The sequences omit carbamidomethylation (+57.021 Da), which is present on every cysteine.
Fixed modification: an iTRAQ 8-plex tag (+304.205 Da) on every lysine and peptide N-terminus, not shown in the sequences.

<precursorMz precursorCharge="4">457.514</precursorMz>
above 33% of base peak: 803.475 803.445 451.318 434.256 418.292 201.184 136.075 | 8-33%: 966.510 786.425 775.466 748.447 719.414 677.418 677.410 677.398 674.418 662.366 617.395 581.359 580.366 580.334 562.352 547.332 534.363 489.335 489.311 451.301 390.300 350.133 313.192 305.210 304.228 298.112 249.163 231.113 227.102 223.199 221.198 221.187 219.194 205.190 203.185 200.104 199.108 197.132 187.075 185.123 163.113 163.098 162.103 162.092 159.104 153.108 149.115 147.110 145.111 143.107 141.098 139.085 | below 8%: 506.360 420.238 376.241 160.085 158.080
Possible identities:
#1 LAQGEYIAPEK, probability 0.99
Mods: only the fixed ones | Theoretical neutral mass: 1826.0399 Da | Share of listed intensity explained: 43% | Bond coverage: 10 of 10 | Neutral mass: 1826.027 Da
Peak labels:
136.08,imm(Y)
305.21,tag ion
350.13,internal-GEY
390.30,a1
418.29,b1
451.32,y1
489.34,b2
562.35,y2-H2O
580.37,y2
617.40,b3
674.42,b4
677.41,y3
748.45,y4
786.43,b5-NH3
803.45,b5
966.51,b6

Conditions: The material is from Felis catus. Digested with trypsin. Instrument for these spectra: TripleTOF 5600.